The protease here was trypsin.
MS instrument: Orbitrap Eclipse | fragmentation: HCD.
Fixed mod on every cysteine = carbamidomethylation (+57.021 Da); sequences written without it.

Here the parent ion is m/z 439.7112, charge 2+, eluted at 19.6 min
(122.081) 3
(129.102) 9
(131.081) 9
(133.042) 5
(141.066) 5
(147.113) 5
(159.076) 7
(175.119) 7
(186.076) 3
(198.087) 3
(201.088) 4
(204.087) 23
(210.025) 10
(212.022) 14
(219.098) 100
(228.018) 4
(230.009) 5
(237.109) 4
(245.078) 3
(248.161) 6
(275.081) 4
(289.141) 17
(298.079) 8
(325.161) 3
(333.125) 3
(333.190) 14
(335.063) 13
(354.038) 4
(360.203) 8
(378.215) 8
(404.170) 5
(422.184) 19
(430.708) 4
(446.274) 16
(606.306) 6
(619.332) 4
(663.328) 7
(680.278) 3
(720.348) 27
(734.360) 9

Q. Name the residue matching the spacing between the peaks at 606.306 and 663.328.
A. The difference is 57.022, which corresponds to glycine (G), residue mass 57.021.

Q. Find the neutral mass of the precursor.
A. Taking the proton mass 1.00728 off the m/z and then multiplying by 2 gives 877.408 Da.

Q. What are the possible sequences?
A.
1. GTGGCISAR - 0.99

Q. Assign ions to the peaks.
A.
175.119: y1
333.190: y3
446.274: y4
606.306: y5
663.328: y6
720.348: y7
159.076: b2
141.066: b2-18
198.087: b3-18
131.081: a2
430.708: prec-18^2
275.081: int. GGC
133.042: immonium C(cam)

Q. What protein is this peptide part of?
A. Mucin-5AC (MUC5AC, P98088), residues 1296 to 1304.

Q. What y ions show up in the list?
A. y1, y3, y4, y5, y6 and y7.